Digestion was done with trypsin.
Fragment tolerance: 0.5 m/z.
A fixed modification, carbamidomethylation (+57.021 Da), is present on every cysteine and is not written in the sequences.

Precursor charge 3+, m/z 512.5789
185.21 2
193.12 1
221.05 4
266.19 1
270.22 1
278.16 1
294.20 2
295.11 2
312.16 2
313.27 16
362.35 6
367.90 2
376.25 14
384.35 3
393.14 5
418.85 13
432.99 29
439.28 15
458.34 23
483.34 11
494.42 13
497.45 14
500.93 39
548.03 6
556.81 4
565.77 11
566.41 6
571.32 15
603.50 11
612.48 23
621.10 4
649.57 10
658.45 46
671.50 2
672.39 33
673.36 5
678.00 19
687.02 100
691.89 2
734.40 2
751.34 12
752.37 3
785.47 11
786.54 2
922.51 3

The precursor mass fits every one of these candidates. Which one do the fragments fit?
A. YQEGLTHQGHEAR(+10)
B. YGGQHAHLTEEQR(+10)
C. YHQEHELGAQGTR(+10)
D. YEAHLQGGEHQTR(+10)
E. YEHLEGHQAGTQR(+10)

Best fit: B
b and y ions matched in the spectrum: 4 for A, 19 for B, 3 for C, 4 for D and 7 for E.

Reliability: 0.99
Assigned peaks: 185.21 -> y1, 313.27 -> y2, 571.32 -> y4, 672.39 -> y5, 785.47 -> y6, 393.14 -> y6²⁺, 922.51 -> y7, 497.45 -> y8²⁺, 565.77 -> y9²⁺, 658.45 -> y11²⁺, 439.28 -> y11³⁺, 687.02 -> y12²⁺, 458.34 -> y12³⁺, 221.05 -> b2, 278.16 -> b3, 751.34 -> b7, 376.25 -> b7²⁺, 432.99 -> b8²⁺, 483.34 -> b9²⁺, 548.03 -> b10²⁺, 612.48 -> b11²⁺, 384.35 -> y6-H2O²⁺, 556.81 -> y9-H2O²⁺, 649.57 -> y11-H2O²⁺, 678.00 -> y12-H2O²⁺, 603.50 -> b11-H2O²⁺, 193.12 -> a2, 673.36 -> y5 M+1, 752.37 -> b7 M+1, 786.54 -> y6 M+1